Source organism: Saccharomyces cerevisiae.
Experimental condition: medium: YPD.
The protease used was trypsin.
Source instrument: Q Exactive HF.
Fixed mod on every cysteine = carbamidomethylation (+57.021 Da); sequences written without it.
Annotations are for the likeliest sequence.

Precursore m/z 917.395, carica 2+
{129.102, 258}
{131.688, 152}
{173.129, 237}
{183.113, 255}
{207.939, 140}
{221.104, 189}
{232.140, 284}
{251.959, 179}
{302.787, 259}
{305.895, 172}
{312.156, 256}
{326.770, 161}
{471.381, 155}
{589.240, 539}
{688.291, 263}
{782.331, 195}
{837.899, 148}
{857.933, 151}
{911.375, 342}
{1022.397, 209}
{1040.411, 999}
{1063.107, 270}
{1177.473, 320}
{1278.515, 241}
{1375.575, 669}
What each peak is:
  232.140 y2 +GR
  782.331 y6
  911.375 y7 +E
  1040.411 y8 +E
  1177.473 y9 +H
  589.240 y9 2+
  1278.515 y10 +T
  1375.575 y11 +P
  688.291 y11 2+
  1022.397 y8-H2O
  183.113 b2-H2O
  312.156 b3-H2O
  173.129 a2
Match: ISEEPTHEEEYEEGR
ID confidence: near certain
Calculated mass: 1832.7701 Da | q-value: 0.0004 | From protein: Killer toxin-resistance protein 5 (KRE5, P22023) | Residues: 1075-1089 | Species: Saccharomyces cerevisiae | Neutral mass: 1832.775 Da | Residues whose order the peaks leave open: I1-E4, E10-E13, G14-R15